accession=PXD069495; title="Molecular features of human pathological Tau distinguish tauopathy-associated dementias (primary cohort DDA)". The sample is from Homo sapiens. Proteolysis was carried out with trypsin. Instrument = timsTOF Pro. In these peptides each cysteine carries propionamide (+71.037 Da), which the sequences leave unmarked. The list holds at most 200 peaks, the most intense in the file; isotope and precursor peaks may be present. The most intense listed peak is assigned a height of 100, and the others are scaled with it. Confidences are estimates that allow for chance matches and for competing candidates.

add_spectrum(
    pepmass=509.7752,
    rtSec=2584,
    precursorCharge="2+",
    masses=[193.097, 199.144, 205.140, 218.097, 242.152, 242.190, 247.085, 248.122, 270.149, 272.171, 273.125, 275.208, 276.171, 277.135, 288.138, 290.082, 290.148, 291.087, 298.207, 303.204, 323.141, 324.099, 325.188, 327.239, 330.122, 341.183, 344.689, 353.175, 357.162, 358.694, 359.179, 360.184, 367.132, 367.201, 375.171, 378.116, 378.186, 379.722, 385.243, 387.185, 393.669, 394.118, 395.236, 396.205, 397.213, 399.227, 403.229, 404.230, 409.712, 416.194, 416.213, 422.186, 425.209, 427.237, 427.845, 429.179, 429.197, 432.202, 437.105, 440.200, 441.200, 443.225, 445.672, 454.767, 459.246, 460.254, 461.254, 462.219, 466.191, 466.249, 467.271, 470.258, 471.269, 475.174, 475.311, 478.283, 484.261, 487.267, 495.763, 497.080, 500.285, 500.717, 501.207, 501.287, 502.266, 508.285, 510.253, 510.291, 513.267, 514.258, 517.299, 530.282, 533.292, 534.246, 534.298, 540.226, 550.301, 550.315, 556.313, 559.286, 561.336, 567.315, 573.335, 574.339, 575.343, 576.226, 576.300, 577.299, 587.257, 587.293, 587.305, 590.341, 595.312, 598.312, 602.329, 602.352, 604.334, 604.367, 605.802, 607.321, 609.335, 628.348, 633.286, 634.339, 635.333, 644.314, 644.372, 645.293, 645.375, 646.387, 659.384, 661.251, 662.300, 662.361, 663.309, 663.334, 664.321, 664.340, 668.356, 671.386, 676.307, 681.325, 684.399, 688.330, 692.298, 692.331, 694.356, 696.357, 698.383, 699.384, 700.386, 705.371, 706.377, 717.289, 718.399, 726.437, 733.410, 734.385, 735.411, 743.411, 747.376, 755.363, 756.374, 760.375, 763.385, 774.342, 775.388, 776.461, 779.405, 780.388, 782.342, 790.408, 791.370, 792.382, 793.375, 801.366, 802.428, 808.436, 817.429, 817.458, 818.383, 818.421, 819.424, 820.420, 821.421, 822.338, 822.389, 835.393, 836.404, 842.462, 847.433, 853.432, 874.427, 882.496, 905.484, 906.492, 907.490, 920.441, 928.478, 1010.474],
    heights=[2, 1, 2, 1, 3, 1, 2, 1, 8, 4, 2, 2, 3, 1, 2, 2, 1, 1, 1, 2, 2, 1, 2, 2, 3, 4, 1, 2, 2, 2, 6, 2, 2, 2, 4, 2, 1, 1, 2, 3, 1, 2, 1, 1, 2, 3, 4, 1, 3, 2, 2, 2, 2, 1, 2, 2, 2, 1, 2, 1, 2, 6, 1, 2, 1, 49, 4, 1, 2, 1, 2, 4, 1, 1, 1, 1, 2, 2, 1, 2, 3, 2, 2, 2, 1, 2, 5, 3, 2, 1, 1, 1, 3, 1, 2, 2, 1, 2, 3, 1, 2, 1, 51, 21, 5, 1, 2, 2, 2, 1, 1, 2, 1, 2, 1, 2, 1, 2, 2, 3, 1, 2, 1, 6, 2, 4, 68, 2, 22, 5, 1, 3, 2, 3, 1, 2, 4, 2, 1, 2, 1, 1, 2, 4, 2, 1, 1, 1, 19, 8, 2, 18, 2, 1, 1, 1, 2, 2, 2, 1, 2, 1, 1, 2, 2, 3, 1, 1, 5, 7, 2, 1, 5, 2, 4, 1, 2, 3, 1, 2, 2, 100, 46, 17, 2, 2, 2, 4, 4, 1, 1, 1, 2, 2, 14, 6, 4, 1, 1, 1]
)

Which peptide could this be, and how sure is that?
SLCALGIDR
Confidence: almost certain

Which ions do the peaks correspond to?
- y2, 290.148
- y3, 403.229
- y4, 460.254
- y5, 573.335
- y6, 644.372
- y7, 818.421
- y7^2, 409.712
- b3, 375.171
- b5, 559.286
- y4-NH3, 443.225
- y5-NH3, 556.313
- b3-H2O, 357.162
- int(LC), 288.138
- int(CALG), 416.194
- y3 isotope, 404.230
- y4 isotope, 461.254
- y5 isotope, 574.339
- y5 2nd isotope, 575.343
- y6 isotope, 645.375
- y7 isotope, 819.424

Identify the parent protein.
G-protein coupled receptor 37-like 1 (GPR37L1, O60883), residues 220 to 228.

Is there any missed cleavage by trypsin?
No missed sites.

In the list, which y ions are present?
y2, y3, y4, y5, y6 and y7.

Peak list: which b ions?
b3 and b5.